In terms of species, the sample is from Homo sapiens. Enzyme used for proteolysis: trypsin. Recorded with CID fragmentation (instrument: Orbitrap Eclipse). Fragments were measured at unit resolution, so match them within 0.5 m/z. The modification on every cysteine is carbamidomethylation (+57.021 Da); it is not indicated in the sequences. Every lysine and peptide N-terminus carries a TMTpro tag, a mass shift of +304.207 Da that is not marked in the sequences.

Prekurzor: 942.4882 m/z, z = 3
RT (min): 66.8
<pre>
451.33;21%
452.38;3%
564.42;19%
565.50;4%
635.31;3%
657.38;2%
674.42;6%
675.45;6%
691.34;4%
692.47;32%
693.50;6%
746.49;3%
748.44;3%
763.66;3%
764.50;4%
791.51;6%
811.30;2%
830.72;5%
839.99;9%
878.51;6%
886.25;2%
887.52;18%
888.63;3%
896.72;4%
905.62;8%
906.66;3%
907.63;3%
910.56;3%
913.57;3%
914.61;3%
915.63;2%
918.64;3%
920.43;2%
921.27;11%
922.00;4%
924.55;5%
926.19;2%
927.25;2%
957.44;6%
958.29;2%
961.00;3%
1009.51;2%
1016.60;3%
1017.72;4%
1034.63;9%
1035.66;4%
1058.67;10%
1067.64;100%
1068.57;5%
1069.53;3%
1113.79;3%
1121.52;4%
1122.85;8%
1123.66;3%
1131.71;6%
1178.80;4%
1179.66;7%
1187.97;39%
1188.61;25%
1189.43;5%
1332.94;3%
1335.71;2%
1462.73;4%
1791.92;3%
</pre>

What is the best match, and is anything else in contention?
DAGSGPPATEGSMDTLENVQLK (confident, 99%)

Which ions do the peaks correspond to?
1067.64 [b19++ or y17++], 1187.97 [b21++], 692.47 [y3], 451.33 [y1], 564.42 [y2], 887.52 [b16-H2O++ or y5-H2O], 839.99 [b15++], 1034.63 [y6], 905.62 [y5], 1122.85 [b20-H2O++], 957.44 [b8], 693.50 [y3 iso1], 675.45 [y3-NH3], 1462.73 [b13], 1035.66 [y6 iso1], 565.50 [y2 iso1], 961.00 [b17++], 906.66 [y5 iso1], 635.31 [b4], 1791.92 [b16], 1016.60 [y6-H2O], 452.38 [y1 iso1], 657.38 [b12-H2O++], 958.29 [b8 iso1]

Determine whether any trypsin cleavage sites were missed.
No missed cleavages.

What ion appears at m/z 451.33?
m/z 451.33: y1, the last residue (K), charge 1+.

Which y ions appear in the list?
y1, y2, y3, y5 and y6.

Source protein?
Testis-specific Y-encoded-like protein 5 (TSPYL5, Q86VY4), residues 190 to 211.